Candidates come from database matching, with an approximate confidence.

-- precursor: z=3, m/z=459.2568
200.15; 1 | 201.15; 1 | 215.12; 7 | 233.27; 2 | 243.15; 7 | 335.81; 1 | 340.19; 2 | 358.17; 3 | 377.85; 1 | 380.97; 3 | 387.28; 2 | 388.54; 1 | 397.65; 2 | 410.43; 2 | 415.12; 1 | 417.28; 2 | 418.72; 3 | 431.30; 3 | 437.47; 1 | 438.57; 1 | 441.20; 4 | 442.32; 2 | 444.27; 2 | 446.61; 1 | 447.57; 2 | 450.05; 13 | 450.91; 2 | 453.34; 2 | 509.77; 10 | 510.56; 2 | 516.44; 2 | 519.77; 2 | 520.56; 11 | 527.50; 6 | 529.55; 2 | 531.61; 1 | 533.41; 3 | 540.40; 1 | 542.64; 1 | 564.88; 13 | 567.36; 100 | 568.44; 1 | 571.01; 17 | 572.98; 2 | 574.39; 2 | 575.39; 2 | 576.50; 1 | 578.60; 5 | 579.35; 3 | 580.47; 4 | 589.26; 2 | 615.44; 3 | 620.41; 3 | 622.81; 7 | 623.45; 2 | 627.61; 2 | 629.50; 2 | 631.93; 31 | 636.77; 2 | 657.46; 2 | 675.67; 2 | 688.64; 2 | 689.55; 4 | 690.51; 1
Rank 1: LEDLGLGLR[+10.0083]K[+8.0142]ED
Match probability: 99%
Modifications: a heavy SILAC label on R9 and a heavy SILAC label on K10; Share of listed intensity explained: 47%; Bonds covered: 3 of 11; Protein: DNA-directed RNA polymerase subunit alpha (rpoA, A6QJ66)
Labelled peaks: 215.12: a2; 243.15: b2; 358.17: b3; 509.77: y9++; 567.36: y10++; 631.93: y11++

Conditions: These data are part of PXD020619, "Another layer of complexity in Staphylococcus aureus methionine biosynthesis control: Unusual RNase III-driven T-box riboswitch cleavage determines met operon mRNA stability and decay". The sample was taken from Staphylococcus aureus subsp. aureus str. Newman. Digestion enzyme: trypsin. MS/MS fragmentation: CID. Fragment masses are of low resolution, good to about 0.5 m/z.